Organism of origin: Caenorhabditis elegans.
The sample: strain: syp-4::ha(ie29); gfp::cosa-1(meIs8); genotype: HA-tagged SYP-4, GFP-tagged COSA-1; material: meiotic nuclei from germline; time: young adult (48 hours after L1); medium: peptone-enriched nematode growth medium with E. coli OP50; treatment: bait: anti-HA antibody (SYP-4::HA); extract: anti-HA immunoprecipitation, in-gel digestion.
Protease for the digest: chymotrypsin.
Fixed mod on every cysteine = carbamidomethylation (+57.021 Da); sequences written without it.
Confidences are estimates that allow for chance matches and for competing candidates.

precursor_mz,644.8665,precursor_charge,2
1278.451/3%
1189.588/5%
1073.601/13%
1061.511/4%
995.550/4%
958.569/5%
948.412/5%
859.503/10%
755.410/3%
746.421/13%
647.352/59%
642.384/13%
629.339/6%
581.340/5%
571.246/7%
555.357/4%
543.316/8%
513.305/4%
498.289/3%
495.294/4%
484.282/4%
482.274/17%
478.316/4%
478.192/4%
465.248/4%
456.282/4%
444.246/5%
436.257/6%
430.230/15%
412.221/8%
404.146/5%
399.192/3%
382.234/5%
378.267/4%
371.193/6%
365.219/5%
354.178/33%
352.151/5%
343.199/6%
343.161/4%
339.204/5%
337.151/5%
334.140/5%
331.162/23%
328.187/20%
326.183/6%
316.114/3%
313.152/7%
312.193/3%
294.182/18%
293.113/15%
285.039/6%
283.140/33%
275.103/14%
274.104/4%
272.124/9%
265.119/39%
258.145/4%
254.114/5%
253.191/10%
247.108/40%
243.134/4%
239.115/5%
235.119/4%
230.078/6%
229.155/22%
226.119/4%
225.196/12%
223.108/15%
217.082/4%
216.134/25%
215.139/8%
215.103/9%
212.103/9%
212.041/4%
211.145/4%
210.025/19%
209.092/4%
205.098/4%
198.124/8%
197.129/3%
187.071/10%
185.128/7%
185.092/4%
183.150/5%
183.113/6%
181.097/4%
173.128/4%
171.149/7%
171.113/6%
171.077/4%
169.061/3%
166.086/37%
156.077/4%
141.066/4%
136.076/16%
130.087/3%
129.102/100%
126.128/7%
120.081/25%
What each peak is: 166.086: y1 +F, 294.182: y2 +K, 365.219: y3 +A, 436.257: y4 +A, 647.352: y6 +PN, 746.421: y7 +V, 859.503: y8 +L, 958.569: y9 +V, 1073.601: y10 +D, 216.134: b2 +SK, 331.162: b3 +D, 430.230: b4 +V, 543.316: b5 +L, 642.384: b6 +V, 995.550: b10, 198.124: b2-H2O, 313.152: b3-H2O, 412.221: b4-H2O, 283.140: internal PNA, 328.187: internal DVL, 343.199: internal KDV, 354.178: internal PNAA, 456.282: internal KDVL, 482.274: internal PNAAK, 120.081: immonium F
Best match: SKDVLVPNAAKF
Posterior probability: 0.99
Modifications: none; Matched intensity: 40%; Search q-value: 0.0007; Neutral mass: 1287.718 Da